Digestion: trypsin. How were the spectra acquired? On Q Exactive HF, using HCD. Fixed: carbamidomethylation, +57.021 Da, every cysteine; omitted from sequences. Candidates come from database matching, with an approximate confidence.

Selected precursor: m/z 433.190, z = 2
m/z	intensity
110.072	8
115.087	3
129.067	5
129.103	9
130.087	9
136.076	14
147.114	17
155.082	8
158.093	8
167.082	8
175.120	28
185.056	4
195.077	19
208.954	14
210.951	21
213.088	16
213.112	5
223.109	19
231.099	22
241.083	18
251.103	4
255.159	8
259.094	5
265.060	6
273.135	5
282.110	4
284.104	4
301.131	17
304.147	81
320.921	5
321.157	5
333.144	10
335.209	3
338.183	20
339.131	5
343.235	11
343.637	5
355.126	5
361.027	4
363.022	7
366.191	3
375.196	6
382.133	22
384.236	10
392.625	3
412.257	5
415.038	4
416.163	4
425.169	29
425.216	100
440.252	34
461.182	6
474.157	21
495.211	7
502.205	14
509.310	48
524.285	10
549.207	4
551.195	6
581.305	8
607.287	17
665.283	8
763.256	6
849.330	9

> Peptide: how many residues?
Length: 7 residues.

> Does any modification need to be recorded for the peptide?
Yes, record phosphorylation on S4.

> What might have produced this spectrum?
EEPS[Phospho]PVK
Confidence: 99%

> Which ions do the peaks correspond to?
304.147 y5^2; 509.310 y5-H3PO4; 425.169 b4-H3PO4; 231.099 a2; 241.083 b2-H2O; 607.287 y5; 147.114 y1; 343.235 y3; 130.087 y1-NH3; 129.103 y1-H2O; 255.159 y5-H3PO4^2; 461.182 int. PS[Phospho]PV; 259.094 b2; 412.257 y4-H3PO4